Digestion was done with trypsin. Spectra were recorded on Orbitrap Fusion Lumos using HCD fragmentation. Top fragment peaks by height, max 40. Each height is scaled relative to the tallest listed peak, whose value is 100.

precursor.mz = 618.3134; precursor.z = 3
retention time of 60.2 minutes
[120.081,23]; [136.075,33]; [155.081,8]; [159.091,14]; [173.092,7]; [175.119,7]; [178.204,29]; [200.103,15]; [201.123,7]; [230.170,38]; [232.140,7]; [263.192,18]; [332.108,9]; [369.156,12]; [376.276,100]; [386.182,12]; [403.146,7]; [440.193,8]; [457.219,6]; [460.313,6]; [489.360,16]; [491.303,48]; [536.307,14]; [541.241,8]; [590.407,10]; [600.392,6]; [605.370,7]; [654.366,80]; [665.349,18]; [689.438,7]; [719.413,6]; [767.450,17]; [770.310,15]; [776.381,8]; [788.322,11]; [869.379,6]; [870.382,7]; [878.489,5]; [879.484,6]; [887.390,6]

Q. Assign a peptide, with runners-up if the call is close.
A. {"QAWATDDVAQIYDK[+229.1629]": "confident"}

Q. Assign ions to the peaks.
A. 376.276 [y1 +K[+229.1629]]; 491.303 [y2 +D]; 654.366 [y3 +Y]; 767.450 [y4 +I]; 200.103 [b2 +QA]; 386.182 [b3 +W]; 457.219 [b4 +A]; 788.322 [b7 +TDD]; 887.390 [b8 +V]; 878.489 [y5-NH3]; 369.156 [b3-NH3]; 440.193 [b4-NH3]; 541.241 [b5-NH3]; 770.310 [b7-H2O]; 869.379 [b8-H2O]; 155.081 [internal-AT-H2O]; 173.092 [internal-AT]; 332.108 [internal-TDD]; 403.146 [internal-ATDD]; 136.075 [Y immonium]; 159.091 [W immonium]; 230.170 [intact tag]

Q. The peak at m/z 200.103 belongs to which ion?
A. m/z 200.103, ion b2, the first 2 residues (QA), charge 1+.

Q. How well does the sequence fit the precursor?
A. Calc. m/z 618.3141, error -1.2 ppm.

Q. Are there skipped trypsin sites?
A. None were missed.